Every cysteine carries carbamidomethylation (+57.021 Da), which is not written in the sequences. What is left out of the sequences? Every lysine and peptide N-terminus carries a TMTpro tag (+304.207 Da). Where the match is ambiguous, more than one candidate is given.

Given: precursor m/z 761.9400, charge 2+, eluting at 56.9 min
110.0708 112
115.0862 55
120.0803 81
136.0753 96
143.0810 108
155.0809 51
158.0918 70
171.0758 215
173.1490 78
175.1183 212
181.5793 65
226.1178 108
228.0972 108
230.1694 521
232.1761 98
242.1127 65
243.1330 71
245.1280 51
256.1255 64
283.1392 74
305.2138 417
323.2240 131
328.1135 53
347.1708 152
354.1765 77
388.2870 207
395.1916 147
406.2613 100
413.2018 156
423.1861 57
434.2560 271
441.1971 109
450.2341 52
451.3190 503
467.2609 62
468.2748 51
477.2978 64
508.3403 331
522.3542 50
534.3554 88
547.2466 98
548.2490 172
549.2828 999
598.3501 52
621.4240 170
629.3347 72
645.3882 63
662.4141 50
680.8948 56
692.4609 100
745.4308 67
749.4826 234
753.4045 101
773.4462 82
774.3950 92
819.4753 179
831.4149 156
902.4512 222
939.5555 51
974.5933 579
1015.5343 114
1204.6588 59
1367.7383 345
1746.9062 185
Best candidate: EDPQGALGK, secure
Modified residues: only the fixed ones; Mass error: +0.4 ppm; Matched intensity: 46%; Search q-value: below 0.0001; Protein match: Epiplakin (Eppk1, Q8R0W0); Protein's organism: Mus musculus; Measured neutral mass: 1521.865 Da
Ion assignments: 451.3190: y1, 508.3403: y2, 621.4240: y3, 692.4609: y4, 749.4826: y5, 974.5933: y7, 434.2560: b1, 549.2828: b2, 774.3950: b4, 831.4149: b5, 902.4512: b6, 1015.5343: b7, 406.2613: a1, 283.1392: int. PQG, 354.1765: int. PQGA, 467.2609: int. PQGAL, 305.2138: tag ion

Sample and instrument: The sample is from Mus musculus. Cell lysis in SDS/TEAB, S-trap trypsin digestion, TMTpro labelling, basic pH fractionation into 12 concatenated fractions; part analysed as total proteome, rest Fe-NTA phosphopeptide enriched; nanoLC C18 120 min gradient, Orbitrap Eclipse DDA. Recorded for this sample: material: chondrocytes; extract: total protein (unenriched); fraction: 09. Proteins were subjected to digestion with trypsin.